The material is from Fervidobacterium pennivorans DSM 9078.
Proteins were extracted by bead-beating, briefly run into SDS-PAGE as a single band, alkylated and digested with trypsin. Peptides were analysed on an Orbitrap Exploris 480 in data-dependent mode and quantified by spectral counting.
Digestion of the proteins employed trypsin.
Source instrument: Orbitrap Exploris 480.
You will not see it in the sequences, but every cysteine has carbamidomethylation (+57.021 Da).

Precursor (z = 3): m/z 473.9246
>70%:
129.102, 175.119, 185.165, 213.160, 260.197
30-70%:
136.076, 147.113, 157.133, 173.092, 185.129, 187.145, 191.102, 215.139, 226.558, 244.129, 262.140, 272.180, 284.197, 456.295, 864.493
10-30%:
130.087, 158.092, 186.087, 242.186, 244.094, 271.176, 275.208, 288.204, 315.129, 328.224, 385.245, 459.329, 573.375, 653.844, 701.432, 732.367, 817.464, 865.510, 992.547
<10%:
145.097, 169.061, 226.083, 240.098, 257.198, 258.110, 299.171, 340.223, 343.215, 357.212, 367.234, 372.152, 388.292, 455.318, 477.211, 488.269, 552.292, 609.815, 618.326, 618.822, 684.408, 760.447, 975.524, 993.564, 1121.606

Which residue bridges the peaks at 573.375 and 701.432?
The match is glutamine (Q): gap 128.057, residue mass 128.059.

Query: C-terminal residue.
K (lysine).

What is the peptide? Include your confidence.
IANEQYQNAIKK
Assignment confidence: 0.99

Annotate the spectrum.
y1-H2O+ = 129.102 | y1-NH3+ = 130.087 | immonium Y = 136.076 | y1+ = 147.113 | a2+ = 157.133 | b2+ = 185.129 | y2-H2O+ = 257.198 | a3+ = 271.176 | y2+ = 275.208 | b3+ = 299.171 | internal ANE = 315.129 | internal NEQ = 372.152 | y3+ = 388.292 | y4+ = 459.329 | internal YQNA = 477.211 | y8-NH3++ = 488.269 | y9-H2O++ = 552.292 | y5+ = 573.375 | y10-NH3++ = 609.815 | y10++ = 618.326 | y10++ isotope = 618.822 | y11++ = 653.844 | y6-NH3+ = 684.408 | y6+ = 701.432 | y7+ = 864.493 | y8-NH3+ = 975.524 | y8+ = 992.547 | y9+ = 1121.606

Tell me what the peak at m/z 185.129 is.
The peak at m/z 185.129 comes from b2+, that is, the first 2 residues (IA), charge 1+.